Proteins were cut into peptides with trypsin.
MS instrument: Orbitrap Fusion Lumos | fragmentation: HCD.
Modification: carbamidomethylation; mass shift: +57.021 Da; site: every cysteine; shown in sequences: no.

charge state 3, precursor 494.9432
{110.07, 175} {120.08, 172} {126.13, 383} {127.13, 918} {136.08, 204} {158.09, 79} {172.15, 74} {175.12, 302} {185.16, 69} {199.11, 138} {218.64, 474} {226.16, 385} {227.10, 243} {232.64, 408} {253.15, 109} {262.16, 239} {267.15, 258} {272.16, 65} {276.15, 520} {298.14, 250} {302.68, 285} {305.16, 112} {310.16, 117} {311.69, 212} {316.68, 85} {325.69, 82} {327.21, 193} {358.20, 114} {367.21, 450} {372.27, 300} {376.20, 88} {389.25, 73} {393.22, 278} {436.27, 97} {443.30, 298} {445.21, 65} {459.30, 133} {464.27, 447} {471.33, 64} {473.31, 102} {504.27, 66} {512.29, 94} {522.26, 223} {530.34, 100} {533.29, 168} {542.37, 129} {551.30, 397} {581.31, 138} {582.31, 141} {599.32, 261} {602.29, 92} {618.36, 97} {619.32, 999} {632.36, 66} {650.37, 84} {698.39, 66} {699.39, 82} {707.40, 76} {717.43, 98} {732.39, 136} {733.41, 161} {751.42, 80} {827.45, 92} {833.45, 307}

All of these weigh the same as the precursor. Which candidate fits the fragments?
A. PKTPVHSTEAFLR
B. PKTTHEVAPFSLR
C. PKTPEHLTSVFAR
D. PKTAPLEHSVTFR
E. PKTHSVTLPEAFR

PKTHSVTLPEAFR, labeled E.

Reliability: very likely
Peak assignments:
110.07 H immonium
120.08 F immonium
158.09 y1-NH3
175.12 y1
199.11 internal PE-CO
227.10 internal PE
232.64 b4++
267.15 b5-H2O++
276.15 b5++
298.14 internal PEA
305.16 y2-NH3
310.16 y5++
316.68 b6-H2O++
325.69 b6++
367.21 b7-H2O++
376.20 b7++
393.22 y3
445.21 internal PEAF
464.27 b4
522.26 y4
533.29 b5-H2O
551.30 b5
581.31 b11++
602.29 y5-NH3
619.32 y5
632.36 b6-H2O
650.37 b6
732.39 y6
733.41 b7-H2O
751.42 b7
833.45 y7